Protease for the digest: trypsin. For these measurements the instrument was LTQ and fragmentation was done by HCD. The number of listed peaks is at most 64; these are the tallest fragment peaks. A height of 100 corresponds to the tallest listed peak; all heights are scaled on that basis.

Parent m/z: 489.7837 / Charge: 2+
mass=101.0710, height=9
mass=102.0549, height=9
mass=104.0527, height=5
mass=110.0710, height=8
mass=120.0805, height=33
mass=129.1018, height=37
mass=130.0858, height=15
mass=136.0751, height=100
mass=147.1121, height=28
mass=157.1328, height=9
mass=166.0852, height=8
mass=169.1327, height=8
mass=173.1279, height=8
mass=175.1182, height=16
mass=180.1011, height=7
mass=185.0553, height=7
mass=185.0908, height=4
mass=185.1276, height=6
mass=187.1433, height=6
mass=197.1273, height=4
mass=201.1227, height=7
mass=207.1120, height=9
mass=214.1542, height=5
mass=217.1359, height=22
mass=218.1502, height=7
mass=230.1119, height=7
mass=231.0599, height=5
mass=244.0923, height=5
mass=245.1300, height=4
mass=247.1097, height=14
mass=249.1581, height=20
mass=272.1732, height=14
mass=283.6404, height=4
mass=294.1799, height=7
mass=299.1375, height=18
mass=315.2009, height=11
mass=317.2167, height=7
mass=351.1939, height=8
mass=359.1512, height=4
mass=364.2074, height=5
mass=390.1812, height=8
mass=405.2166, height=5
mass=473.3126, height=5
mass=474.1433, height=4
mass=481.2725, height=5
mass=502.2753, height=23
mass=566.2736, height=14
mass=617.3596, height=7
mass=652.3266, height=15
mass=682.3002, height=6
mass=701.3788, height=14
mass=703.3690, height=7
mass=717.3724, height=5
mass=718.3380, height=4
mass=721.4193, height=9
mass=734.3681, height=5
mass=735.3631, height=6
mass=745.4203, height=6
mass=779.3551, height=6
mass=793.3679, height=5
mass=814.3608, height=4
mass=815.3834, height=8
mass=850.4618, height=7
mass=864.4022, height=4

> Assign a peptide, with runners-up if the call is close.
{"KETGFVGLK": "almost certain"}

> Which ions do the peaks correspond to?
147.1121 is y1 | 317.2167 is y3 | 721.4193 is y7 | 850.4618 is y8 | 129.1018 is y1-H2O | 130.0858 is y1-NH3 | 481.2725 is parent-NH3 2+ | 102.0549 is Imm-E | 120.0805 is Imm-F

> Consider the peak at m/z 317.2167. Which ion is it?
That peak, m/z 317.2167, is y3: the last 3 residues (GLK), charge 1+.